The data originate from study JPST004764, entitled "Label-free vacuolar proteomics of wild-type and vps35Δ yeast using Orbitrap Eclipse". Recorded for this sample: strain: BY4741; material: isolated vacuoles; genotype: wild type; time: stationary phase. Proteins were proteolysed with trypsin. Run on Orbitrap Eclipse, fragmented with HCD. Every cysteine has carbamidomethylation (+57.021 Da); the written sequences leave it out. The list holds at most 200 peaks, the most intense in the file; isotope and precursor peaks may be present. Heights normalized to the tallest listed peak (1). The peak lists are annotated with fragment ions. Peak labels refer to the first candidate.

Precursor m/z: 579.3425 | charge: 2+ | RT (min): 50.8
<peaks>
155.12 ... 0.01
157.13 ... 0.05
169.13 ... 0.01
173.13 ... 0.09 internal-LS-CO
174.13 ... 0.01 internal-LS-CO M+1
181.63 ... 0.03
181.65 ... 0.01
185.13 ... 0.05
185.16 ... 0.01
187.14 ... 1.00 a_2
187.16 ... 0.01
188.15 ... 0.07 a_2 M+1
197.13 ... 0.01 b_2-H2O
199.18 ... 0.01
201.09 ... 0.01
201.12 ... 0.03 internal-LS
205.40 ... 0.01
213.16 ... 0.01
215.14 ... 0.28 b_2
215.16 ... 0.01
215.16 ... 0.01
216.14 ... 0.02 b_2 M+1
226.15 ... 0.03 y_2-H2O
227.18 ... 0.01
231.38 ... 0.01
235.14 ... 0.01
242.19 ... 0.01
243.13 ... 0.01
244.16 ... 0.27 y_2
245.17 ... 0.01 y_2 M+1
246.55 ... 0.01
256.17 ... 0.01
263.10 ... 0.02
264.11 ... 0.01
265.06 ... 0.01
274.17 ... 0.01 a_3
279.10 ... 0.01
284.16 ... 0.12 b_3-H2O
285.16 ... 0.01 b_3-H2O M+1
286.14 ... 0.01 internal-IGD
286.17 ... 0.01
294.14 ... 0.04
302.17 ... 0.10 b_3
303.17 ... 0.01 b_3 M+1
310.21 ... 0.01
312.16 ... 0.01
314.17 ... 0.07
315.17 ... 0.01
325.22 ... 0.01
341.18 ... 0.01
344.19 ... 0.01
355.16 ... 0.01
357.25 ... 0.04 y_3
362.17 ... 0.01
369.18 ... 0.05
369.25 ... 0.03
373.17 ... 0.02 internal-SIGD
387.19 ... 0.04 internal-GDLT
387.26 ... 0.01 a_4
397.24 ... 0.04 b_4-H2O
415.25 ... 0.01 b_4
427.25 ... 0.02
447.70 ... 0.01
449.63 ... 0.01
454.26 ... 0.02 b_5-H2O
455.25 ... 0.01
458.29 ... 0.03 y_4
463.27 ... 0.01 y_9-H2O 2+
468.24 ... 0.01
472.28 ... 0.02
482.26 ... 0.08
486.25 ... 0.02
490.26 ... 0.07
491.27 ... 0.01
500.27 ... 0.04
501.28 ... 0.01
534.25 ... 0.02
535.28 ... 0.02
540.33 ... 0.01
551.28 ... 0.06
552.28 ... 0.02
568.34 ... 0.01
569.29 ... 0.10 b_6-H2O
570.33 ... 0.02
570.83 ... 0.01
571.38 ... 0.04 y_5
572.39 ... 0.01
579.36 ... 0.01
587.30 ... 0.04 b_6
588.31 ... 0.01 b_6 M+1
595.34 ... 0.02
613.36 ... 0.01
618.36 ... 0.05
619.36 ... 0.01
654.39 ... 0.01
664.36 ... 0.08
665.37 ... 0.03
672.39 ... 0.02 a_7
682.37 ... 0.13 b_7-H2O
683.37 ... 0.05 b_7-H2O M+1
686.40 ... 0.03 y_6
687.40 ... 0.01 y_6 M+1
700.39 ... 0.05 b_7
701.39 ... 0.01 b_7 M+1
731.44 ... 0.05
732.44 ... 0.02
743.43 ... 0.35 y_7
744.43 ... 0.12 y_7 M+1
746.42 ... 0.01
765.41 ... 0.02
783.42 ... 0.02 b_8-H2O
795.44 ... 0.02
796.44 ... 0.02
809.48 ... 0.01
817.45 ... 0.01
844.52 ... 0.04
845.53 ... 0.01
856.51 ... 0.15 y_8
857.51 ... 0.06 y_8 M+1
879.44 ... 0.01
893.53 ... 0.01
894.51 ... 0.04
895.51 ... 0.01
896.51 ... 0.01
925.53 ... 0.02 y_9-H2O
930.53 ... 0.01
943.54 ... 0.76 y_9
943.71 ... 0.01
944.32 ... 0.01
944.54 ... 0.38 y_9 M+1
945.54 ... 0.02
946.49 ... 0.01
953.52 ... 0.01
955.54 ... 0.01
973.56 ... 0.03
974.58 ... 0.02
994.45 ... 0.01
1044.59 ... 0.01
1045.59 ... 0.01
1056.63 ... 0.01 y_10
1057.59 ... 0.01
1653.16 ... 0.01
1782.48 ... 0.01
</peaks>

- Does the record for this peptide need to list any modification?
  No modifications to list.

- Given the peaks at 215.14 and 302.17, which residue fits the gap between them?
  With a residue mass of 87.03, serine (S) matches the gap of 87.03.

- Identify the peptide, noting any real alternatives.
  #1 TLSIGDLTIPK - 99%

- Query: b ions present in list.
  b2, b3, b4, b6 and b7.

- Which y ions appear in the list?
  y2, y3, y4, y5, y6, y7, y8, y9 and y10.